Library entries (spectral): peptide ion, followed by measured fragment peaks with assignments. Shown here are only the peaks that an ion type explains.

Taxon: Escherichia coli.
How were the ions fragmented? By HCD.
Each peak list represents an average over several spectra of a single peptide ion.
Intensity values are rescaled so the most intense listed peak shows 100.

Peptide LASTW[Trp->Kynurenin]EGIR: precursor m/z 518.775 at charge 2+
102.056 12 immonium E
143.118 11 GI-CO internal
157.134 64 a(2)+
159.092 10 immonium W
171.113 15 GI internal
175.119 39 y(1)+
185.129 52 b(2)+
345.225 18 y(3)+
474.270 18 y(4)+
509.769 9 parent-H2O++
647.315 9 y(5)-NH3+
664.342 23 y(5)+
765.391 21 y(6)+
834.409 8 y(7)-H2O+
852.422 100 y(7)+
923.457 38 y(8)+
Match confidence: secure